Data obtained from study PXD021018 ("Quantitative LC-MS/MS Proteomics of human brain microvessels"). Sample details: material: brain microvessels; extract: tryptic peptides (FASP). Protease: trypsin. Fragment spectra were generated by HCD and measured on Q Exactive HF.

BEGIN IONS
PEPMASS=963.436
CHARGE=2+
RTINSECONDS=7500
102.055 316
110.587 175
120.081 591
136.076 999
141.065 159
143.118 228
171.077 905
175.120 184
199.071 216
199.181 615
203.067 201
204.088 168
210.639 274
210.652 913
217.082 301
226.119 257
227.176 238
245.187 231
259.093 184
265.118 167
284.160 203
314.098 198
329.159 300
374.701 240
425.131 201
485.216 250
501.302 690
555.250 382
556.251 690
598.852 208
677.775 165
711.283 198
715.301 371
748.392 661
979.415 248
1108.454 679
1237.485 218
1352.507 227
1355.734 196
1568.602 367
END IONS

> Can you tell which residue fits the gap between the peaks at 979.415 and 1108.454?
The gap amounts to 129.039; the matching residue is glutamate (E) at residue mass 129.043.

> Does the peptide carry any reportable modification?
No reportable modification.

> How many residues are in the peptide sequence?
The peptide is 17 residues long.

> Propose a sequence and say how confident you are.
1. GRDPSSDTYEEDSELLL (confidence 99%)

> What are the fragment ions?
* 102.055 = immonium E
* 136.076 = immonium Y
* 227.176 = y2-H2O
* 245.187 = y2
* 329.159 = b3
* 711.283 = b13-H2O^2
* 715.301 = b7
* 979.415 = b9
* 1108.454 = b10
* 1237.485 = b11
* 1568.602 = b14

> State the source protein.
SUMO-activating enzyme subunit 1 (SAE1, Q9UBE0), residues 254 to 270.